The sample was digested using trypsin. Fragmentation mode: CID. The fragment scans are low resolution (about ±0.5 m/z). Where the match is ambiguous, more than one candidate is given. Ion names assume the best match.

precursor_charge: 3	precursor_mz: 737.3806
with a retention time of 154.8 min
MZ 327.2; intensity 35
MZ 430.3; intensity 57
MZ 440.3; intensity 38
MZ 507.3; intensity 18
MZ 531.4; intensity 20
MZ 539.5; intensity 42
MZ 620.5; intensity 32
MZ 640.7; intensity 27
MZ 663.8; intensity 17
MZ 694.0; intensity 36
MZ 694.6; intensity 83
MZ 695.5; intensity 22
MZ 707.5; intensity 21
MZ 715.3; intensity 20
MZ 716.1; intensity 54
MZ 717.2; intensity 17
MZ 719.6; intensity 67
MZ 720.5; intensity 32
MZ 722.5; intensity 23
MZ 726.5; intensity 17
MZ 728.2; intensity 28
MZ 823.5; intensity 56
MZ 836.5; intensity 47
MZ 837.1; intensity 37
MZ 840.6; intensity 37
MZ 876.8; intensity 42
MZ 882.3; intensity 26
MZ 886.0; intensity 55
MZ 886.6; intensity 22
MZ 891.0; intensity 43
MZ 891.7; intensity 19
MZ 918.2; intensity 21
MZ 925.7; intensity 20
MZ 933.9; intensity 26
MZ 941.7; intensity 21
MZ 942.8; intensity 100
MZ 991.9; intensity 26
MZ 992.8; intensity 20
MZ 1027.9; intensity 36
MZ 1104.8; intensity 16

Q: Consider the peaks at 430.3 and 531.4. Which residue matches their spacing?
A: Measured gap 101.1 versus residue mass 101.0: a match to threonine (T).

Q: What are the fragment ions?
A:
y_4: 430.3
y_5 +T: 531.4
y_7 +EY: 823.5
y_14^2: 836.5
y_15^2 +V: 886.0
y_16^2 +L: 942.8
y_17^2 +V: 991.9
y_18^2 +A: 1027.9
b_3 +[Carbamyl]-IAV: 327.2
b_4 +L: 440.3
b_5 +V: 539.5
b_12^2: 694.6
b_14^2 +EY: 840.6
b_15^2 +T: 891.0
b_15-18^2: 882.3
b_16-18^2: 925.7

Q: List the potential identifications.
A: [Carbamyl]-IAVLVTDQFEDIEYTSPVK
Est. probability: 90%

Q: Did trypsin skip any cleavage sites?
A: None were missed.

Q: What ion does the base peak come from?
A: The peak at m/z 942.8 comes from y_16^2, that is, the last 16 residues (LVTDQFEDIEYTSPVK), charge 2+.

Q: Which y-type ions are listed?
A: y4, y5, y7, y14, y15, y16, y17 and y18.

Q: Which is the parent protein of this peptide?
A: Putative cysteine protease YraA (yraA, O06006), residues 5 to 23.